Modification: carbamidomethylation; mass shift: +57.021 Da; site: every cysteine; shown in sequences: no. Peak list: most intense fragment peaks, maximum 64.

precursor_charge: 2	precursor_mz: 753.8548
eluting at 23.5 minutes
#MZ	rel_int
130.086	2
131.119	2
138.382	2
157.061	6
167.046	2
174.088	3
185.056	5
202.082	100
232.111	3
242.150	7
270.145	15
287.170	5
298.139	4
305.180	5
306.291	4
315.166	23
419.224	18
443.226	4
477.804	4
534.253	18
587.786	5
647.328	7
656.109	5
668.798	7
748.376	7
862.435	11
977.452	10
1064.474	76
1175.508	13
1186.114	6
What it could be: {"SNIQSDNTLDNSAK": "99%"}
Formula: C59H99N19O27
Calculated monoisotopic mass: 1505.6958 Da
Precursor mass error: -0.5 ppm
Explained intensity: 84%
Bonds covered: 10 of 13
Protein: Uncharacterized protein (PF3D7_1411100.1, Q8ILY4)
Protein positions: 6-19
Species: Plasmodium falciparum
Measured neutral mass: 1505.695 Da
Stretches of unproven order: S1-N2, S12-K14
Explained peaks: 130.09: y1-NH3, 174.09: a2, 185.06: b2-NH3, 202.08: b2, 242.15: internal IQ, 287.17: a3, 298.14: b3-NH3, 305.18: y3, 315.17: b3, 419.22: y4, 443.23: b4, 534.25: y5, 647.33: y6, 748.38: y7, 862.44: y8, 977.45: y9, 1064.47: y10, 1175.51: y11-NH3

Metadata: The sample was taken from Plasmodium falciparum 3D7. Experimental condition: strain: 3D7; material: schizont-stage parasites (saponin-lysed infected erythrocytes); treatment: vehicle (DMSO); time: 11 hours labelling, 34 to 45 hours post-invasion; medium: RPMI 1640 with Albumax II; extract: YnMyr-labelled proteins, neutravidin enriched. The peptides come from proteins digested with trypsin. The instrument in this experiment was Q Exactive.